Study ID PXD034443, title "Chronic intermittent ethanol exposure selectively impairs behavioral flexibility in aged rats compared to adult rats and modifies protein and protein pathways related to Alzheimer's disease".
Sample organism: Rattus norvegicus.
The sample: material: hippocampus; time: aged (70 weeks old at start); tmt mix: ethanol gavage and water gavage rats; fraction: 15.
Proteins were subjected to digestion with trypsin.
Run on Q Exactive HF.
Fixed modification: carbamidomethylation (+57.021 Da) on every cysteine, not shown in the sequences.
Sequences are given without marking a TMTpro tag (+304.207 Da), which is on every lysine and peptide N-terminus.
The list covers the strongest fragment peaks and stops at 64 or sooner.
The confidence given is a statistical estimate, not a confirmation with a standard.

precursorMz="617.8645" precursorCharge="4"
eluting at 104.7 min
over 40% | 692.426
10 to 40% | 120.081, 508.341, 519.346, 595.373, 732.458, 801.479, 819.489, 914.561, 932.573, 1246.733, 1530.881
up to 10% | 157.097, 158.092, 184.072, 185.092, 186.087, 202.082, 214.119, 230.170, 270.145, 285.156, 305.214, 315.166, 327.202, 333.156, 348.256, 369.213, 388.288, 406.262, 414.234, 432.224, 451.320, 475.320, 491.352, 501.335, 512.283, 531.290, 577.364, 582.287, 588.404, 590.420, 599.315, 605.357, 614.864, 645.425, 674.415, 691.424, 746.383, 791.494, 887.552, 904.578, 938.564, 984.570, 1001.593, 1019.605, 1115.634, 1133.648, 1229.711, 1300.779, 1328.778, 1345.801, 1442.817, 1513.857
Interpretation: TLVNSISNLVNAFVPSGK (high)
Modifications: only the fixed ones
Molecular formula: C99[13C]14H188N24[15N]4O32
Precursor mass error: -0.3 ppm
Share of listed intensity explained: 92%
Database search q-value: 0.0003
Residues the ladder does not order: V3-N4, N11-A12
Assignments: {"y1+ +K": 451.320, "y2+ +G": 508.341, "y3+ +S": 595.373, "y4+ +P": 692.426, "y5+ +V": 791.494, "y6+ +F": 938.564, "b1+ +T": 406.262, "b2+ +L": 519.346, "b4+ +VN": 732.458, "b5+ +S": 819.489, "b6+ +I": 932.573, "b7+ +S": 1019.605, "b8+ +N": 1133.648, "b9+ +L": 1246.733, "b10+ +V": 1345.801, "b12+ +NA": 1530.881, "y3-H2O+": 577.364, "y4-H2O+": 674.415, "b2-H2O+": 501.335, "b5-H2O+": 801.479, "b6-H2O+": 914.561, "b7-H2O+": 1001.593, "b8-H2O+": 1115.634, "b9-NH3+": 1229.711, "b10-NH3+": 1328.778, "b11-NH3+": 1442.817, "b12-NH3+": 1513.857, "a2+": 491.352, "a3+": 590.420, "a6+": 904.578, "internal PS-CO": 157.097, "internal NA-CO": 158.092, "internal NS-H2O": 184.072, "internal PS": 185.092, "internal NA": 186.087, "internal NS": 202.082, "internal VN": 214.119, "internal VNA": 285.156, "internal NSI": 315.166, "internal LVN": 327.202, "internal NAF": 333.156, "internal LVNS": 414.234, "internal VNAF": 432.224, "imm(F)": 120.081, "cleaved tag": 305.214}